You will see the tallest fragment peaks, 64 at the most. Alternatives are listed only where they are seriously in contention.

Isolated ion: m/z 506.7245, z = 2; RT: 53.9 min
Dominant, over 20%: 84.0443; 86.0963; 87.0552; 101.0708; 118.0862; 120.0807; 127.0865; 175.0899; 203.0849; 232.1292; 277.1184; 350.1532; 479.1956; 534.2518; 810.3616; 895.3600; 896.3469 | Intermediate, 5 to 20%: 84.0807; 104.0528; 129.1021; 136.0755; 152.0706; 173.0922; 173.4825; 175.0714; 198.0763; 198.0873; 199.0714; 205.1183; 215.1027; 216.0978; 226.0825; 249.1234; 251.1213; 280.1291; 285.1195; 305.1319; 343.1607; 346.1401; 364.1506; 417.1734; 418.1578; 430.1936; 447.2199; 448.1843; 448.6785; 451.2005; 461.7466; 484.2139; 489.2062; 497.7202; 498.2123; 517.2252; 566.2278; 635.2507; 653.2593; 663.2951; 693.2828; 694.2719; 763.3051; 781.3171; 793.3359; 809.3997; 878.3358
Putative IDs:
- AMFESSQNV: confident
Formula: C42H65N11O16S | Theoretical neutral mass: 1011.4331 Da | Explained intensity: 69% | Protein: Exportin-4 (XPO4, Q9C0E2) | Observed mass: 1011.434 Da | Order not shown by the fragments: A1-M2
Ion assignments:
  84.0443 immonium E-H2O
  87.0552 immonium N
  101.0708 immonium Q
  104.0528 immonium M
  118.0862 y1
  120.0807 immonium F
  175.0714 internal-SS
  175.0899 a2
  198.0873 internal-SQ-H2O
  203.0849 b2
  215.1027 y2-NH3
  216.0978 internal-SQ
  232.1292 y2
  249.1234 internal-FE-CO
  277.1184 internal-FE
  343.1607 y3-NH3
  346.1401 internal-FES-H2O
  350.1532 b3
  364.1506 internal-FES
  417.1734 internal-SSQN
  430.1936 y4-NH3
  447.2199 y4
  451.2005 a4
  479.1956 b4
  497.7202 precursor-H2O²⁺
  498.2123 precursor-NH3²⁺
  517.2252 y5-NH3
  534.2518 y5
  566.2278 b5
  635.2507 b6-H2O
  653.2593 b6
  663.2951 y6
  763.3051 b7-H2O
  781.3171 b7
  793.3359 y7-NH3
  810.3616 y7
  878.3358 b8-NH3
  895.3600 b8

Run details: Sample: Homo sapiens. Recorded for this sample: run type: fraction series; strain: SK-N-MC expressing HLA-A*02:01; material: cells; health: Ewing sarcoma; treatment: interferon gamma; dose: 100 IU/mL; time: 24 h; extract: HLA class I peptides (bb7.2 immunoprecipitation); fraction: 4. The workflow contained no protease digestion step. For these measurements the instrument was Orbitrap Fusion and fragmentation was done by HCD.